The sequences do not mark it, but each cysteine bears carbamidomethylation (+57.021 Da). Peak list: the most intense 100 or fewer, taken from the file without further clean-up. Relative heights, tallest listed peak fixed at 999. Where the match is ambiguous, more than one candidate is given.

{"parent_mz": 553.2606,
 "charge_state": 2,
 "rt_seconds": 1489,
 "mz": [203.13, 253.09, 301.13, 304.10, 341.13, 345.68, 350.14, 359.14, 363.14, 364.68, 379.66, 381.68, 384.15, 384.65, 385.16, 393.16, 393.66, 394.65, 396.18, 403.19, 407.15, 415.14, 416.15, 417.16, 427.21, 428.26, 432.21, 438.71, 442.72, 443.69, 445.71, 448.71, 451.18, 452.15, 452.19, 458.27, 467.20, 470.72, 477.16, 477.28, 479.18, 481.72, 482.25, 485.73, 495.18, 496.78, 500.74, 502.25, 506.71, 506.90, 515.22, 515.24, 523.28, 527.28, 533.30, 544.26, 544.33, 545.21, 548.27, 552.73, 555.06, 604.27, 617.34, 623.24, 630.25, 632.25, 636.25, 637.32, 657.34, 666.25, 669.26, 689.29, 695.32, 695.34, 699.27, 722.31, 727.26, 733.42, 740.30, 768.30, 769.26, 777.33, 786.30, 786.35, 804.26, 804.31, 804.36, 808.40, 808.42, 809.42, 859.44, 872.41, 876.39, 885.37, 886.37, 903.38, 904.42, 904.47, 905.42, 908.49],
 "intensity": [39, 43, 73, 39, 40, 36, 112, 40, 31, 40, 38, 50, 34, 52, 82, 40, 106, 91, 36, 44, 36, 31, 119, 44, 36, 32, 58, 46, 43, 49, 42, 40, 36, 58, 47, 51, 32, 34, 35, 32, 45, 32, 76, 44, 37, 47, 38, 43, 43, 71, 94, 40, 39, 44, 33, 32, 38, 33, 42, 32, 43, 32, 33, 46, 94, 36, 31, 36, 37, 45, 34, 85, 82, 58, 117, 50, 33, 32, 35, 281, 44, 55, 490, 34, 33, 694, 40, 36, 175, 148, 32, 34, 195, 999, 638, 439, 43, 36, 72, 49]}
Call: YHDVDSSVLA
Confidence: very high, 98%
Modified residues: none; Elemental formula: C48H72N12O18; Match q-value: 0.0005; Species: Caulobacter vibrioides; Neutral mass: 1104.507 Da; Termini: one end was not made by the enzyme
Explained peaks: y2 at 203.13 | b2 at 301.13 | b3 at 416.15 | b4 at 515.22 | b5 at 630.25 | b6++ at 359.14 | b7 at 804.31 | b8 at 903.38 | b8++ at 452.19 | b6-H2O at 699.27 | b6-H2O++ at 350.14 | b7-H2O at 786.30 | b7-H2O++ at 393.66 | b8-H2O at 885.37 | precursor-H2O++ at 544.26 | int. HD at 253.09 | int. DVDS at 417.16 | b8-H2O isotope at 886.37

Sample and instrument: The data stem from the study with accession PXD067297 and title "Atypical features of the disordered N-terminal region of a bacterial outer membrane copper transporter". The sample originates from Caulobacter vibrioides NA1000. Sample details: strain: NA1000; medium: PYE. Protease: trypsin. The mass spectrometer was timsTOF Pro.